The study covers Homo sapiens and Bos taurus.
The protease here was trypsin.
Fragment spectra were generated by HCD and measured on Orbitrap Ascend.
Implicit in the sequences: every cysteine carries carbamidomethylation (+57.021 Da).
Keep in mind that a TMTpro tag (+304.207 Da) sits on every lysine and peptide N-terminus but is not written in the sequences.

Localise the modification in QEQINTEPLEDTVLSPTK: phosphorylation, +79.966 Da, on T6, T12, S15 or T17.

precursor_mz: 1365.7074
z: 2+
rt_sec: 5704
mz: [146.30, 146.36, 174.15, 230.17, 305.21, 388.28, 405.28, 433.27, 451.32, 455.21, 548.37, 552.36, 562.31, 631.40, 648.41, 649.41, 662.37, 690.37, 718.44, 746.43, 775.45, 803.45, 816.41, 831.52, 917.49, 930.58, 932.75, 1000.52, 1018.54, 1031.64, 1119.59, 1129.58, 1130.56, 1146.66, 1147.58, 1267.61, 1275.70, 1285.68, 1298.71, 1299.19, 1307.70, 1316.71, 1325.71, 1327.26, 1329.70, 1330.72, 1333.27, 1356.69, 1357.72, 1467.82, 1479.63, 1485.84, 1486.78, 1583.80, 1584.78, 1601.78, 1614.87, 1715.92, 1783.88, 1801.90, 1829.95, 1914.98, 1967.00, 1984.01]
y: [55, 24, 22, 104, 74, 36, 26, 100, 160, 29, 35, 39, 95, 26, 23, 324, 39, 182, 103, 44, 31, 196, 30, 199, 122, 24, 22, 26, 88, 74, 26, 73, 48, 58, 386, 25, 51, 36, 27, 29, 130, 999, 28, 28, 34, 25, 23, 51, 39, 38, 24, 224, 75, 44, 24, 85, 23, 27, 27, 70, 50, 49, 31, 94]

The site of modification is S15; the peptide is QEQINTEPLEDTVLS[Phospho]PTK. Agreement with y2 at 552.36 and y3 at 649.41 is found for S15 but not for T17. The modification must be on S15, not on T12, to fit y4 at 816.41, b13 at 1801.90 and b14 at 1914.98. For b6 at 1018.54, b7 at 1147.58 and b11 at 1601.78, S15 gives a match and placement on T6 gives none.

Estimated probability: 99%
What each peak is: 451.32 = y1, 552.36 = y2, 649.41 = y3, 816.41 = y4, 1583.80 = y11, 433.27 = b1, 562.31 = b2, 690.37 = b3, 803.45 = b4, 917.49 = b5, 1018.54 = b6, 1147.58 = b7, 1357.72 = b9, 1601.78 = b11, 1801.90 = b13, 1914.98 = b14, 631.40 = y3-H2O, 718.44 = y4-H3PO4, 831.52 = y5-H3PO4, 930.58 = y6-H3PO4, 1031.64 = y7-H3PO4, 1146.66 = y8-H3PO4, 1275.70 = y9-H3PO4, 1485.84 = y11-H3PO4, 1614.87 = y12-H3PO4, 1715.92 = y13-H3PO4, 1829.95 = y14-H3PO4, 1000.52 = b6-H2O, 1129.58 = b7-H2O, 1130.56 = b7-NH3, 1783.88 = b13-H2O, 1984.01 = b15-H3PO4, 405.28 = a1, 662.37 = a3, 775.45 = a4, 1119.59 = a7, 1316.71 = prec-H3PO4++, 1356.69 = prec-H2O++, 455.21 = int. PLED, 305.21 = whole tag